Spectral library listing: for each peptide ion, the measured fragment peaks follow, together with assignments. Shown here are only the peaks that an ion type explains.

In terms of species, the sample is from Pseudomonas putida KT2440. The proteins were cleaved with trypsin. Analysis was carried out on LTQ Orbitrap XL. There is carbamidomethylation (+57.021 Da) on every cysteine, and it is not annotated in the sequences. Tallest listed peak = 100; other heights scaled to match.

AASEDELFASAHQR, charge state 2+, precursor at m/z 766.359
143.081|13% (b2)
175.119|12% (y1)
217.082|3% (int. SE)
230.112|6% (b3)
303.178|10% (y2)
332.107|13% (int. SED)
440.237|16% (y3)
511.271|15% (y4)
598.304|36% (y5)
669.343|65% (y6)
695.321|6% (y12++)
816.408|100% (y7)
929.493|42% (y8)
1173.563|23% (y10)
ID confidence: 0.99

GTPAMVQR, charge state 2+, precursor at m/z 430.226
70.066|91% (imm(P))
72.081|71% (imm(V))
131.081|18% (a2)
141.102|21% (int. PA-CO)
159.077|10% (b2)
169.096|27% (int. PA)
175.119|18% (y1)
351.192|100% (y6++)
533.287|39% (y4)
604.323|36% (y5)
701.378|28% (y6)
ID confidence: 0.98

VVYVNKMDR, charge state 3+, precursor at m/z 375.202
136.075|100% (imm(Y))
171.149|89% (a2)
175.119|30% (y1)
199.143|12% (b2)
235.144|96% (int. VY-CO)
263.138|28% (int. VY)
332.164|20% (y5++)
381.700|24% (y6++)
421.186|20% (y3)
463.231|48% (y7++)
512.761|5% (y8++)
549.278|15% (y4)
646.292|2% (y5-NH3)
663.323|74% (y5)
762.388|25% (y6)
ID confidence: 0.99

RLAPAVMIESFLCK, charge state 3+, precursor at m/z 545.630
120.081|100% (imm(F))
129.102|51% (y1-H2O)
147.113|4% (y1)
307.143|31% (y2)
420.227|4% (y3)
509.319|35% (b5)
580.394|24% (a6)
608.386|80% (b6)
654.322|29% (y5)
739.425|67% (b7)
783.375|45% (y6)
896.447|16% (y7)
ID confidence: 0.99